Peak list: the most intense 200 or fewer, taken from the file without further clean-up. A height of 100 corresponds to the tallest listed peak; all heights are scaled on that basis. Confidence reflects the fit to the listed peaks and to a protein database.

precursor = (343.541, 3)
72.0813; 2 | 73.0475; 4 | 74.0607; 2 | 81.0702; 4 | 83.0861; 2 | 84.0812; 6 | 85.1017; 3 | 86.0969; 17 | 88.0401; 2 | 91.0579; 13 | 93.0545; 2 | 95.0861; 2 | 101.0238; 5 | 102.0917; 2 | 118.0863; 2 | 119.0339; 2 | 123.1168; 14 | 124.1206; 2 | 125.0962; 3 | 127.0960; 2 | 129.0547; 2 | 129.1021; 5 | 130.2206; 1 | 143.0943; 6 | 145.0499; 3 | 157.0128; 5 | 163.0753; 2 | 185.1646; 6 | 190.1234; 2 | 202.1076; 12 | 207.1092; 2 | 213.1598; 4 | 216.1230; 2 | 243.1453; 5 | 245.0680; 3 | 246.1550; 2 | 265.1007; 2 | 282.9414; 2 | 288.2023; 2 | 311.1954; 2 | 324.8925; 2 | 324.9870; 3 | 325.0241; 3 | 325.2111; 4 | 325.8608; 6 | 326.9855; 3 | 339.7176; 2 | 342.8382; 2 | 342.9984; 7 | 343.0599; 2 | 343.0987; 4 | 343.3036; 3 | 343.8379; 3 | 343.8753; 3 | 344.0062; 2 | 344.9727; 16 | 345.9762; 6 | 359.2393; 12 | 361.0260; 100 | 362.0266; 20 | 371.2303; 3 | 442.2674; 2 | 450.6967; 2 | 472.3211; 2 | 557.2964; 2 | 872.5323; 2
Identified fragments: 288.20 y2 +RL | 359.24 y3 +A | 472.32 y4 +L | 371.23 b3 +KEL | 442.27 b4 +A | 557.30 b5 +D | 84.08 immonium K-NH3 | 86.10 immonium L/I | 88.04 immonium D
Call: KELADLARL
Assignment confidence: 90%
Other candidates: none close
Elemental formula: C45H81N13O14
Calculated mass: 1027.6026 Da
Intensity explained: 13%
Cleavages seen: 5 of 8
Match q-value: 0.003
Organism: Homo sapiens
Neutral mass: 1027.601 Da
Order not fixed by the main ion series: K1-L3, R8-L9

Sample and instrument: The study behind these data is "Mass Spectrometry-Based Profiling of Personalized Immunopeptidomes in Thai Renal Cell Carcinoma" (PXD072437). Origin (species): Homo sapiens. Immunopeptidomes of renal cell carcinoma tumours from 13 patients were profiled to find tumour-specific HLA class I ligands and neoantigens. Patient exome sequencing gave personalised protein databases. Peptides were identified by database search and de novo sequencing, and each tumour's peptides were fractionated and run as a fraction series. Tissue pulverised and lysed; HLA class I complexes immunopurified with W6/32 antibody on Protein G; peptides eluted in 10% acetic acid; offline RP-HPLC into 11 pooled fractions; nano LC-MS/MS on Q Exactive, label-free. The peptides under study were measured in the absence of a protease digestion step. Spectra were acquired on Q Exactive HF.